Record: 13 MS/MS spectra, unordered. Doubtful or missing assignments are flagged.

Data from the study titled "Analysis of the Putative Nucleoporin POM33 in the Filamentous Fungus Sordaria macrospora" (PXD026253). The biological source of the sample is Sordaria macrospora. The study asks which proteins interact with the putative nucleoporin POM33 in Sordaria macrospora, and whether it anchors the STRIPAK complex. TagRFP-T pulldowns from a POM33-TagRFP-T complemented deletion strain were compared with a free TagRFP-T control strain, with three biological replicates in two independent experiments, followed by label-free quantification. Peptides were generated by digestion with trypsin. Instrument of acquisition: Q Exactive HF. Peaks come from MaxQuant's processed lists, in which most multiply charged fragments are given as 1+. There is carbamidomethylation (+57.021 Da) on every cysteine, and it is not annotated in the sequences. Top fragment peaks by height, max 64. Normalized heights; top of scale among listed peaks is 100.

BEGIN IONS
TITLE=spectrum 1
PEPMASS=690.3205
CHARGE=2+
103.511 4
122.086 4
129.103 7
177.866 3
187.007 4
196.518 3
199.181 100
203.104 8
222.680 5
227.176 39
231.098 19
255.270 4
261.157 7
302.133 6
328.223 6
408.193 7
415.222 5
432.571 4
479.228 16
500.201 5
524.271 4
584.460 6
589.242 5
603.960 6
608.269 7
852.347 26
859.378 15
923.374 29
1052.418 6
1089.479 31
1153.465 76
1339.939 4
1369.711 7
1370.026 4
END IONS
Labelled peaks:
- y2 +NK, 261.16
- y3 +M[+15.9949], 408.19
- y4 +A, 479.23
- y5 +E, 608.27
- y7 +DE, 852.35
- y8 +A, 923.37
- y9 +E, 1052.42
- y10 +T, 1153.47
- b2 +II, 227.18
- b3 +T, 328.22
- y1-H2O, 129.10
- y8-CH4SO, 859.38
- a2, 199.18
- int TE-CO, 203.10
- int TE, 231.10
- int TEA, 302.13
What it could be: {"IITEADEEAM[+15.9949]NK": "99%"}
Theoretical neutral mass: 1378.6286 Da | Intensity explained: 77% | Protein: Elongation factor 3 (SMACR_03040, A0A8S8ZNZ7) | Organism: Sordaria macrospora

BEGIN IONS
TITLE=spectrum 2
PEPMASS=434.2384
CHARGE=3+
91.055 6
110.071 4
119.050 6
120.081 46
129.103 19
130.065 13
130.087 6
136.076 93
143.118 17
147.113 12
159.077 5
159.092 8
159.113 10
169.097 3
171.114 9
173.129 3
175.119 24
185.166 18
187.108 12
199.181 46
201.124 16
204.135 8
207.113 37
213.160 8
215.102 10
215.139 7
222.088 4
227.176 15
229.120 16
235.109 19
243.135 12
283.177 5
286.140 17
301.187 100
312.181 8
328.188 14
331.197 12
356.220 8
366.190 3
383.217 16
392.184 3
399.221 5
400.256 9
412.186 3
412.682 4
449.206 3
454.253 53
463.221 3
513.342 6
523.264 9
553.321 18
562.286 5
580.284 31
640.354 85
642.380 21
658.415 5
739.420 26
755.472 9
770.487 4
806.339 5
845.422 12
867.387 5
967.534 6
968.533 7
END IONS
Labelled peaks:
- y1 +R, 175.12
- y2 +H, 312.18
- y3 +A, 383.22
- y4 +A, 454.25
- y5 +V, 553.32
- y6 +S, 640.35
- y7 +V, 739.42
- y9 +DL, 967.53
- b2 +YA, 235.11
- b4 +VD, 449.21
- b5 +L, 562.29
- y3-NH3, 366.19
- a2, 207.11
- int AVD, 286.14
- int VDL, 328.19
- imm H, 110.07
- imm Y, 136.08
- y9 isotope, 968.53
What it could be: {"YAVDLVSVAAHR": "99%"}
Theoretical neutral mass: 1299.6935 Da | Intensity explained: 42% | Protein: Uncharacterized protein (SMACR_05894, A0A8S8ZXQ6) | Organism: Sordaria macrospora

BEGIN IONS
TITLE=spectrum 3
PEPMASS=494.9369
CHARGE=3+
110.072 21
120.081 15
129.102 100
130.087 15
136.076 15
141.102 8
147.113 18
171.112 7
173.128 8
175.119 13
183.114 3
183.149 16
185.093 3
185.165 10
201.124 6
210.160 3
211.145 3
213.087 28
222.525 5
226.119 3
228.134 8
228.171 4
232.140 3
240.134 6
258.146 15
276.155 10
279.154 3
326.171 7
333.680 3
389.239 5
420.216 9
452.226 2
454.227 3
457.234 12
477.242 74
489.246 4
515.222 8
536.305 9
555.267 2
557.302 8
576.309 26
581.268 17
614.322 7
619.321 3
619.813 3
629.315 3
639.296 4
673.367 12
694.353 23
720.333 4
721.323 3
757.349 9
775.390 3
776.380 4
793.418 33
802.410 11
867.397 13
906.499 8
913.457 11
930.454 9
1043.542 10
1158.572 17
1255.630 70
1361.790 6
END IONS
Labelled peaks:
- y1 +K, 147.11
- y2 +E, 276.16
- y3 +I, 389.24
- y4 +F, 536.31
- y5 +H, 673.37
- y6 +E, 802.41
- y7 +Q, 930.45
- y8 +L, 1043.54
- y9 +D, 1158.57
- y10 +P, 1255.63
- b2 +KV, 228.17
- y1-H2O, 129.10
- y1-NH3, 130.09
- y2-H2O, 258.15
- y7-NH3, 913.46
- y10-H2O^2, 619.32
- y10-NH3^2, 619.81
- b2-H2O, 210.16
- b2-NH3, 211.15
- b7-NH3, 793.42
- int PDL, 326.17
- int PDLQ, 454.23
- int PDLQEH, 720.33
- imm H, 110.07
- imm F, 120.08
What it could be: {"KVPDLQEHFIEK": "99%"}
Theoretical neutral mass: 1481.7878 Da | Intensity explained: 51% | Protein: AP-1 complex subunit gamma (SMACR_04465, A0A8S8ZWY4) | Organism: Sordaria macrospora

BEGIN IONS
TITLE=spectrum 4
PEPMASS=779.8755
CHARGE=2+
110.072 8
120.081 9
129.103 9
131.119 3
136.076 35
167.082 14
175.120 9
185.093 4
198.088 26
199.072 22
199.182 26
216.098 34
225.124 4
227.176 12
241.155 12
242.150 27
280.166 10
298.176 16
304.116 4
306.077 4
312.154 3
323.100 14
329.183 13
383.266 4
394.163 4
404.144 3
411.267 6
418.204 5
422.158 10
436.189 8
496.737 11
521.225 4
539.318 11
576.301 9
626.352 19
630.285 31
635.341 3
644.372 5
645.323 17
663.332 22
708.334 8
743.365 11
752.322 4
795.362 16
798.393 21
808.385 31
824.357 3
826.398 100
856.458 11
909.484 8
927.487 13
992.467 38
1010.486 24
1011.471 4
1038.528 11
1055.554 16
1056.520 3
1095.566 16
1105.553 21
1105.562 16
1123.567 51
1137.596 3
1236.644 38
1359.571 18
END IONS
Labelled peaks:
- y1 +R, 175.12
- y3 +EN, 418.20
- y5 +PD, 630.29
- y6 +L, 743.37
- y7 +L, 856.46
- y8 +A, 927.49
- y10 +GA, 1055.55
- b3 +TSD, 304.12
- y8-H2O, 909.48
- y10-NH3, 1038.53
What it could be: {"TSDAEGAALLPDENR": "90%"}
Theoretical neutral mass: 1557.7271 Da | Intensity explained: 12% | Protein: TATA-binding protein interacting (TIP20) domain-containing protein (SMACR_07972, A0A8S8ZMD9) | Organism: Sordaria macrospora

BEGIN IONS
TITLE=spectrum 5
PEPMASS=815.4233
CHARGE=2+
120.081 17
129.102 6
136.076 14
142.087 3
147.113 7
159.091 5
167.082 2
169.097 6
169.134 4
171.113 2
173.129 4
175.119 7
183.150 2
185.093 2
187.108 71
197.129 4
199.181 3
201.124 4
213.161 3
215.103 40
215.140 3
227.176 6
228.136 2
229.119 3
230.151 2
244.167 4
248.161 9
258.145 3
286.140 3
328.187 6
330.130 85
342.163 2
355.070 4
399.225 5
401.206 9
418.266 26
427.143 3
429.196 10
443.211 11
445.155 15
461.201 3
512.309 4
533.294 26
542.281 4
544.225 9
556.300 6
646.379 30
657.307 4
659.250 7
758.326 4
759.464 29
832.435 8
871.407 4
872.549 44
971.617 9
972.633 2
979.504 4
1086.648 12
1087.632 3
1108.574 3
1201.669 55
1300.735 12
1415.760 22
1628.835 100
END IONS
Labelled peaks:
- y1 +K, 147.11
- y2 +T, 248.16
- y4 +GL, 418.27
- y5 +D, 533.29
- y6 +I, 646.38
- y7 +I, 759.46
- y8 +L, 872.55
- y9 +V, 971.62
- y10 +D, 1086.65
- y11 +D, 1201.67
- y12 +V, 1300.74
- y13 +D, 1415.76
- b2 +DV, 215.10
- b3 +D, 330.13
- b4 +V, 429.20
- b5 +D, 544.23
- b6 +D, 659.25
- b7 +V, 758.33
- b8 +L, 871.41
- y1-H2O, 129.10
- y2-H2O, 230.15
- a2, 187.11
- a4, 401.21
- int GL, 171.11
- int LT-H2O, 197.13
- int LI-CO, 199.18
- int ID-CO, 201.12
- int VL, 213.16
- int LT, 215.14
- int LI, 227.18
- int ID, 229.12
- int IDG, 286.14
- int DVL, 328.19
- int IIDG, 399.23
- int DDVL, 443.21
- int DVDD, 445.16
What it could be: {"DVDVDDVLIIDGLTK": "90%"}
Theoretical neutral mass: 1628.8509 Da | Intensity explained: 72% | Protein: Aminotransferase class I/classII large domain-containing protein (SMACR_07234, A0A8S8ZL35) | Organism: Sordaria macrospora

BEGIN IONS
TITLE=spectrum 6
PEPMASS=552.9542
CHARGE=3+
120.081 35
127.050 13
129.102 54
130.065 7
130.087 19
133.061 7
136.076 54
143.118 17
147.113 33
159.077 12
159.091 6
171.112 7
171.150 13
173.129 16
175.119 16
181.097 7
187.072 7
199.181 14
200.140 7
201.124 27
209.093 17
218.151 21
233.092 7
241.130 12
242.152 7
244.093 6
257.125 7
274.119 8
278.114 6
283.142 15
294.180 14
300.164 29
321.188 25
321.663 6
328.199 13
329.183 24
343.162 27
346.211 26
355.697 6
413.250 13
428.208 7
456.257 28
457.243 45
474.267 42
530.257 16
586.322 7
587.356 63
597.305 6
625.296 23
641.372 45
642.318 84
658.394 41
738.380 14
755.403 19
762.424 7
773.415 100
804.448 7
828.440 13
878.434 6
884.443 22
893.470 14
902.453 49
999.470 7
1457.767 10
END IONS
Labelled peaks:
- y1 +R, 175.12
- y4 +DLA, 474.27
- y6 +IA, 658.39
- y8 +DE, 902.45
- b5, 642.32
- b5^2, 321.66
- b6 +L, 755.40
- b8 +DE, 999.47
- y4-H2O, 456.26
- y4-NH3, 457.24
- y6-NH3^2, 321.19
- y8-H2O, 884.44
- y13-H2O^2, 762.42
- b5-NH3, 625.30
- b6-NH3, 738.38
- a2, 201.12
What it could be: {"DLERQLDEIADLAR": "80%", "DLERQLEDIADLAR": "5%", "none of these": "15%"}

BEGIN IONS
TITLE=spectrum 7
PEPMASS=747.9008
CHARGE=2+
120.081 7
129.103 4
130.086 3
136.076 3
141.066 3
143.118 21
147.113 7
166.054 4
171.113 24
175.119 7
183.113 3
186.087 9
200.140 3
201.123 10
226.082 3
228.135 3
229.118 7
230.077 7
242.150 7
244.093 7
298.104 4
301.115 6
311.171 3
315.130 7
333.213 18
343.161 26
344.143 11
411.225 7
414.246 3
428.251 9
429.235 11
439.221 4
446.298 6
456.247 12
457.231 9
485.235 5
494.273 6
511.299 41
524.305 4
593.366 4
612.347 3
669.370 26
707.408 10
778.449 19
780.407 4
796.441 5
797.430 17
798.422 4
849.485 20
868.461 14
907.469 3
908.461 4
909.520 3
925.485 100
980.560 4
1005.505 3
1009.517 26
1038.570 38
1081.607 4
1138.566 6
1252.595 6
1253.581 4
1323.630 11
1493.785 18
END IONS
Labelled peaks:
- y1 +R, 175.12
- y8, 796.44
- y9 +I, 909.52
- y10 +A, 980.56
- y11 +T, 1081.61
- b2 +ND, 230.08
- b3 +A, 301.12
- b9, 907.47
What it could be: {"NDALTAIHAGLTAAR": "90%"}
Theoretical neutral mass: 1493.7950 Da | Intensity explained: 6% | Protein: glutamate-5-semialdehyde dehydrogenase (SMACR_08386, A0A8S8ZL34) | Organism: Sordaria macrospora

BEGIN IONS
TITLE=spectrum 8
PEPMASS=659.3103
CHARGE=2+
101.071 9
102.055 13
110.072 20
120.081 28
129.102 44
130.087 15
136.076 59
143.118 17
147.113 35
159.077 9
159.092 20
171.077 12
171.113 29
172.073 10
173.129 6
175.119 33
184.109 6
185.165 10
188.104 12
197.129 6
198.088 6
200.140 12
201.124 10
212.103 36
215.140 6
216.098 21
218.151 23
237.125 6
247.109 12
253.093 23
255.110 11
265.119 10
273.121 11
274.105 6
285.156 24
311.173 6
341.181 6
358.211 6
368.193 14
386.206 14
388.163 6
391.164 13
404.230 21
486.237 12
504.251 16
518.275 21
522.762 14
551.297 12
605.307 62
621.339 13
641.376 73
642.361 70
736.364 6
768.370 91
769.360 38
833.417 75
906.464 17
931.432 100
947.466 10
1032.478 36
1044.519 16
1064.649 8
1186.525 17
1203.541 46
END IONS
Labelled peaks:
- y1 +R, 175.12
- y5, 621.34
- y6 +D, 736.36
- y7 +P, 833.42
- y8 +N, 947.47
- y9 +P, 1044.52
- y9^2, 522.76
- b2 +TG, 159.08
- b3 +D, 274.11
- imm E, 102.06
- imm F, 120.08
What it could be: {"TGDPNPDEGFLR": "90%"}
Theoretical neutral mass: 1316.5997 Da | Intensity explained: 15% | Protein: Carboxylesterase type B domain-containing protein (SMACR_06703, A0A8S8ZV89) | Organism: Sordaria macrospora

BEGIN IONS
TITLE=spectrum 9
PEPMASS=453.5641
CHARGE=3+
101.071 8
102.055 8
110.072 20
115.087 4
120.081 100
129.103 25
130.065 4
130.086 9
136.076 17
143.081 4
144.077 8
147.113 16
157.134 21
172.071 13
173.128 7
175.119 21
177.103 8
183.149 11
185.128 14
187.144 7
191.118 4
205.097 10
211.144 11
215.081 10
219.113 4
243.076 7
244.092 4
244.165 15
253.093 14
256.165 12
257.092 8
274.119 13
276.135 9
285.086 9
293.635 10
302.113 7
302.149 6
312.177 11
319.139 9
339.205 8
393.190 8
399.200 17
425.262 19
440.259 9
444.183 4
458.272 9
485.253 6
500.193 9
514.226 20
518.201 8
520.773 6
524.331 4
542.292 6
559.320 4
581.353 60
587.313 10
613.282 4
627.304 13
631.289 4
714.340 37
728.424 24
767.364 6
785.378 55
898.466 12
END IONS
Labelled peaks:
- y1 +K, 147.11
- y3 +HD, 399.20
- y4 +D, 514.23
- y5 +I, 627.30
- y6 +S, 714.34
- y7 +A, 785.38
- y7^2, 393.19
- y8 +L, 898.47
- y9^2 +A, 485.25
- y10^2 +A, 520.77
- b2 +NG, 172.07
- b3 +F, 319.14
- y1-H2O, 129.10
- y1-NH3, 130.09
- y7-H2O, 767.36
- b3-NH3, 302.11
- b5-NH3, 444.18
- a2, 144.08
- int AA-CO, 115.09
- int AA, 143.08
- int AL-CO, 157.13
- int GF-CO, 177.10
- int AL, 185.13
- int FA-CO, 191.12
- int GF, 205.10
- int FA, 219.11
- int DH, 253.09
- int AAL, 256.17
- int GFA, 276.14
- imm H, 110.07
- imm F, 120.08
What it could be: {"NGFAALASIDHDK": "90%"}
Theoretical neutral mass: 1357.6626 Da | Intensity explained: 58% | Protein: Coatomer subunit beta (SMACR_07343, A0A8S8ZH61) | Organism: Sordaria macrospora

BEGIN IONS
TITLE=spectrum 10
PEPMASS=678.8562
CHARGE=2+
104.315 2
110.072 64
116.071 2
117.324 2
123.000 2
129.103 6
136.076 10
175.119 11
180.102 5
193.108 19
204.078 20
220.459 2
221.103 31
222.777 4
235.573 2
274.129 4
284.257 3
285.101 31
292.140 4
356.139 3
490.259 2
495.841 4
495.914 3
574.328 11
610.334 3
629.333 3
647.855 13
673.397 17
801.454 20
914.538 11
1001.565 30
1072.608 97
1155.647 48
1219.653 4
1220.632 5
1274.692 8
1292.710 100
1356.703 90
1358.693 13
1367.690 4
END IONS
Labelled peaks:
- y1 +R, 175.12
- y5, 574.33
- y6 +V, 673.40
- y7 +Q, 801.45
- y8 +L, 914.54
- y9 +S, 1001.57
- y10 +A, 1072.61
- y11 +M[+15.9949], 1219.65
- y11^2, 610.33
- b2 +HM[+15.9949], 285.10
- b3 +A, 356.14
- y11-CH4SO, 1155.65
- b2-CH4SO, 221.10
- b3-CH4SO, 292.14
- p, 1356.70
- imm H, 110.07
What it could be: {"HM[+15.9949]ASLQVGQTIR": "99%"}
Theoretical neutral mass: 1355.6980 Da | Intensity explained: 66% | Protein: NADH-cytochrome b5 reductase (SMACR_08879, A0A8S9A0G8) | Organism: Sordaria macrospora

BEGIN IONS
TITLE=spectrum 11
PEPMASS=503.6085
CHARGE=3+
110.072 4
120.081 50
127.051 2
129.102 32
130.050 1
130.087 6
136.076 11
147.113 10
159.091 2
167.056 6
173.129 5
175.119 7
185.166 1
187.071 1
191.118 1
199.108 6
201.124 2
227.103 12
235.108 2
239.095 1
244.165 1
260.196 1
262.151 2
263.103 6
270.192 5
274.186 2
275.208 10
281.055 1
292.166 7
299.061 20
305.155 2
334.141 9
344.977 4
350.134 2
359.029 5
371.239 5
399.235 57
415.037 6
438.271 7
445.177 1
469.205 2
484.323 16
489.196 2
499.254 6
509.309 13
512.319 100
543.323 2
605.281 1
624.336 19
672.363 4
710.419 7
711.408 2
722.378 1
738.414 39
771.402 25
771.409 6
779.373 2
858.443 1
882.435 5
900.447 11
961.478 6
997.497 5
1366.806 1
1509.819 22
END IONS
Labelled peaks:
- y1 +K, 147.11
- y2 +K, 275.21
- y3 +Y, 438.27
- y4 +A, 509.31
- y5 +D, 624.34
- y6 +F, 771.40
- y7 +E, 900.45
- y8 +P, 997.50
- y8^2, 499.25
- b2 +RI, 270.19
- b3 +E, 399.24
- b4 +L, 512.32
- b6 +PE, 738.41
- y1-H2O, 129.10
- y1-NH3, 130.09
- y7-H2O, 882.44
- b3-H2O^2, 191.12
- a3, 371.24
- a4, 484.32
- a6, 710.42
- int DA, 187.07
- int PE-CO, 199.11
- int PE, 227.10
- int AY, 235.11
- int FD, 263.10
- int YK, 292.17
- int FDA, 334.14
- int DAY, 350.13
- int PEFD, 489.20
- imm F, 120.08
- imm Y, 136.08
What it could be: {"RIELPEFDAYKK": "99%"}
Theoretical neutral mass: 1507.8035 Da | Intensity explained: 79% | Protein: 1,3-beta-glucanosyltransferase (SMACR_00788, A0A8S9A0L5) | Organism: Sordaria macrospora

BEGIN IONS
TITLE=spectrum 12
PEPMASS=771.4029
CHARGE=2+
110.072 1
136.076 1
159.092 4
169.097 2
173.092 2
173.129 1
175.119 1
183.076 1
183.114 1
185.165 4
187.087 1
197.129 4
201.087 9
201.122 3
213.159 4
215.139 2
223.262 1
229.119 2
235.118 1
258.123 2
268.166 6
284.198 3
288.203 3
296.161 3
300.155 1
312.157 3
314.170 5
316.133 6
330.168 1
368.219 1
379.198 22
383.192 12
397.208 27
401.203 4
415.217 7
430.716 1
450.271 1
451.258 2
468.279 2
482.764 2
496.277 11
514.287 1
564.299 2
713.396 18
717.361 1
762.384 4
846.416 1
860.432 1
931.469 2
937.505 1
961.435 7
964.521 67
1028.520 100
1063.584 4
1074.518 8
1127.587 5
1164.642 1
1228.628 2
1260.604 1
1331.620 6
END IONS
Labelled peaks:
- y1 +R, 175.12
- y2 +L, 288.20
- y7, 713.40
- y8 +M[+15.9949], 860.43
- y8^2, 430.72
- y9 +A, 931.47
- y10 +P, 1028.52
- y11 +V, 1127.59
- y11^2, 564.30
- y12 +T, 1228.63
- b2 +EA, 201.09
- b3 +L, 314.17
- b4 +T, 415.22
- b5 +V, 514.29
- y10-CH4SO, 964.52
- y11-CH4SO, 1063.58
- y12-CH4SO, 1164.64
- b2-H2O, 183.08
- b3-H2O, 296.16
- b4-H2O, 397.21
- b5-H2O, 496.28
- a2, 173.09
- int PA, 169.10
- int TV-CO, 173.13
- int TV-H2O, 183.11
- int VP, 197.13
- int TV, 201.12
- int LT, 215.14
- int VPA, 268.17
- int PAM[+15.9949], 316.13
What it could be: {"EALTVPAM[+15.9949]PGAAELR": "99%"}
Theoretical neutral mass: 1540.7919 Da | Intensity explained: 74% | Protein: Uncharacterized protein (SMACR_05372, A0A8S8ZPP8) | Organism: Sordaria macrospora

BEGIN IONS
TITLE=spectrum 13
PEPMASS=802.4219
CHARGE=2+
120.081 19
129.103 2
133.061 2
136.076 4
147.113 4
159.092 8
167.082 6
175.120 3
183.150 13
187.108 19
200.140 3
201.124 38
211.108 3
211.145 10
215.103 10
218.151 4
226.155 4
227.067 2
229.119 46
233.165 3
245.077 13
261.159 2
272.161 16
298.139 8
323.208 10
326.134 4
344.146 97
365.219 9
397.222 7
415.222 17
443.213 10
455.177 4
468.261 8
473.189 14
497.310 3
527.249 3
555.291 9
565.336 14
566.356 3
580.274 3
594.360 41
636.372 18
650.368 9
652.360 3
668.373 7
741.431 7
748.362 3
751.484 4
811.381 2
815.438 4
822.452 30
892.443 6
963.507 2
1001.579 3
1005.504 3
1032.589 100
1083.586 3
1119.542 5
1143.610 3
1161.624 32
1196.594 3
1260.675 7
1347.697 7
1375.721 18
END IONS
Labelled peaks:
- y1 +K, 147.11
- y2 +A, 218.15
- y3 +F, 365.22
- y5 +SL, 565.34
- y6 +A, 636.37
- y7 +W, 822.45
- y9 +PI, 1032.59
- y10 +E, 1161.62
- y12 +DV, 1375.72
- b2 +VE, 229.12
- b3 +D, 344.15
- b4 +V, 443.21
- y1-H2O, 129.10
- y2-H2O, 200.14
- b2-H2O, 211.11
- b3-H2O, 326.13
- a2, 201.12
- a4, 415.22
- int PI-CO, 183.15
- int DV-CO, 187.11
- int PI, 211.15
- int DV, 215.10
- int ED-H2O, 227.07
- int LF-CO, 233.17
- int ED, 245.08
- int LF, 261.16
- int ASL, 272.16
- int PIW, 397.22
- int PIWA, 468.26
- int EDVE, 473.19
- int PIWAS, 555.29
- int PIWASL, 668.37
- imm F, 120.08
- imm W, 159.09
What it could be: {"VEDVEPIWASLFAK": "99%"}
Theoretical neutral mass: 1602.8294 Da | Intensity explained: 79% | Protein: Large ribosomal subunit protein P1 (SMACR_05520, A0A8S8ZTY9) | Organism: Sordaria macrospora